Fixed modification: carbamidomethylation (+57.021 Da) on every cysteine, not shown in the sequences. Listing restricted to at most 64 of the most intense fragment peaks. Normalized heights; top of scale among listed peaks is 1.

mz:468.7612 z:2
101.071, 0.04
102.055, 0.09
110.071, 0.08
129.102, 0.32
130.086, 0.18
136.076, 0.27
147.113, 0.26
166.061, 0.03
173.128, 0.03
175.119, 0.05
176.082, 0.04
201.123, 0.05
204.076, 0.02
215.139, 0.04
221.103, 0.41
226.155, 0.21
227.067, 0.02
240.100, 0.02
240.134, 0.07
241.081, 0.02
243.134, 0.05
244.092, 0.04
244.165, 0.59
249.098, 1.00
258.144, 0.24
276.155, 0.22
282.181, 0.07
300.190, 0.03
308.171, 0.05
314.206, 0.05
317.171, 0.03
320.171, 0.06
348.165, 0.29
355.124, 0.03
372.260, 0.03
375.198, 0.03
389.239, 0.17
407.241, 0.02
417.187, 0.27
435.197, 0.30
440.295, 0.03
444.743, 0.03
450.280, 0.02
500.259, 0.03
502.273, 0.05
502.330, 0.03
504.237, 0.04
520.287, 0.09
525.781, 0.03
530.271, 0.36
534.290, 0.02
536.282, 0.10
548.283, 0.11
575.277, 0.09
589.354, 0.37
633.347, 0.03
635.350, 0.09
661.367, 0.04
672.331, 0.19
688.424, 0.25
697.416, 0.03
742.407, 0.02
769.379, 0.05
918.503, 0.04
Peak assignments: 147.113 y1, 276.155 y2, 389.239 y3, 589.354 y5, 688.424 y6, 249.098 b2, 348.165 b3, 435.197 b4, 548.283 b5, 661.367 b6, 129.102 y1-H2O, 130.086 y1-NH3, 258.144 y2-H2O, 417.187 b4-H2O, 530.271 b5-H2O, 221.103 a2, 320.171 a3, 520.287 a5, 173.128 int(SI-CO), 201.123 int(SI), 215.139 int(IE-CO), 243.134 int(IE), 282.181 int(VSI-H2O), 300.190 int(VSI), 314.206 int(SII), 101.071 Q immonium, 102.055 E immonium, 110.071 H immonium
Putative IDs:
  [Gln->pyro-Glu]-QHVSIIEK (prob. 0.99)
Elemental formula: C42H69N11O13
Precursor mass error: +0.2 ppm
Matched intensity: 69%
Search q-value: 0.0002

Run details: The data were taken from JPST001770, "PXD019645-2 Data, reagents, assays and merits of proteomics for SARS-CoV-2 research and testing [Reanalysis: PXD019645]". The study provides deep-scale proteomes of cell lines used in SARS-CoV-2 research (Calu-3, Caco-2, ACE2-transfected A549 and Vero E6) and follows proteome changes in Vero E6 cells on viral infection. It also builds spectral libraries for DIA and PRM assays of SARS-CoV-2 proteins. Protease for the digest: trypsin. Mass spectrometer: Orbitrap Fusion Lumos.